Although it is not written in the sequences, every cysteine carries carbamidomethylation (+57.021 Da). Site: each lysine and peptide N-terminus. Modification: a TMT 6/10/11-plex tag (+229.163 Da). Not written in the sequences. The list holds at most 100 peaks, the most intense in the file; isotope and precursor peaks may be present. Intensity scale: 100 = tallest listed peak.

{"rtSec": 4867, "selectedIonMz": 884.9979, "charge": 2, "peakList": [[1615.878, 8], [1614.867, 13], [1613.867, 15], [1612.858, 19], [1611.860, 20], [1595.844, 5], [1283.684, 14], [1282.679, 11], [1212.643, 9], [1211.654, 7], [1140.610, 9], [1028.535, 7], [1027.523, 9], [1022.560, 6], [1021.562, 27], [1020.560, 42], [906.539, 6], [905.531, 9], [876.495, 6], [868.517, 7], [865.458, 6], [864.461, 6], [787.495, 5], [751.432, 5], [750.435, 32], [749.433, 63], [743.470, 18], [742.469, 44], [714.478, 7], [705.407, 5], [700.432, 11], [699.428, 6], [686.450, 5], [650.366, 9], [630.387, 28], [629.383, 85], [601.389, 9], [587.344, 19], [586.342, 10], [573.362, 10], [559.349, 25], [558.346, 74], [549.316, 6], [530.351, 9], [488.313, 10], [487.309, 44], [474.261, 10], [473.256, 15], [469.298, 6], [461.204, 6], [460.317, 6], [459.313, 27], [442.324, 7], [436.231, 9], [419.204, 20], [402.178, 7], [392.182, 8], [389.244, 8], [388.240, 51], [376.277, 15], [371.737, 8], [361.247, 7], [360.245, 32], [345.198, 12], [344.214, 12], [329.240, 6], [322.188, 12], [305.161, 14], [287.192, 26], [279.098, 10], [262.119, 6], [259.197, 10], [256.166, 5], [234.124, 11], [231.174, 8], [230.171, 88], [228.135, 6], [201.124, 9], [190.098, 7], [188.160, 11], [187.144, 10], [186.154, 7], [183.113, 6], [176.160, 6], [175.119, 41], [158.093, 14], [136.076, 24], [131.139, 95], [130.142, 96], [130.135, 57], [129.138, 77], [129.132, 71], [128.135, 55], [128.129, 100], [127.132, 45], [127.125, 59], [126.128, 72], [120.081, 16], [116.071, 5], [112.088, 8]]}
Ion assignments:
175.119  y1 +R
322.188  y2 +F
436.231  y3 +N
549.316  y4 +L
650.366  y5 +T
749.433  y6 +V
864.461  y7 +D
1027.523  y8 +Y
1140.610  y9 +I
1211.654  y10 +A
1282.679  y11 +A
287.192  b1 +G
388.240  b2 +T
487.309  b3 +V
558.346  b4 +A
629.383  b5 +A
742.469  b6 +I
905.531  b7 +Y
1020.560  b8 +D
158.093  y1-NH3
305.161  y2-NH3
419.204  y3-NH3
469.298  b3-H2O
259.197  a1
360.245  a2
459.313  a3
530.351  a4
601.389  a5
183.113  internal TV-H2O
201.124  internal TV
228.135  internal LN
234.124  internal NF-CO
256.166  internal AAI
262.119  internal NF
279.098  internal YD
392.182  internal IYD
112.088  imm(R-NH3)
120.081  imm(F)
136.076  imm(Y)
230.171  cleaved tag
126.128  reporter
127.125  reporter
127.132  reporter
128.129  reporter
128.135  reporter
129.132  reporter
129.138  reporter
130.135  reporter
130.142  reporter
131.139  reporter
231.174  cleaved tag M+1
361.247  a2 M+1
389.244  b2 M+1
460.317  a3 M+1
488.313  b3 M+1
559.349  b4 M+1
630.387  b5 M+1
743.470  b6 M+1
750.435  y6 M+1
751.432  y6 M+2
865.458  y7 M+1
906.539  b7 M+1
1021.562  b8 M+1
1022.560  b8 M+2
1028.535  y8 M+1
1283.684  y11 M+1
Candidates:
  GTVAAIYDVTLNFR: 0.99
Elemental formula: C78[13C]4H130N19[15N]O23
Theoretical neutral mass: 1767.9722 Da
Precursor error: +5.1 ppm
Matched intensity: 85%
Cleavages seen: 13 of 13
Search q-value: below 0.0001
Organism: Mus musculus
Neutral mass: 1767.981 Da
Order not shown by the fragments: none

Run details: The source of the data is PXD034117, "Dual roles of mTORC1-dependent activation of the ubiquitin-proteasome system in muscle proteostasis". Sampled organism(s): Mus musculus. The sample: material: skeletal muscle. Enzymatic digestion was performed using trypsin. Data were collected on Q Exactive HF.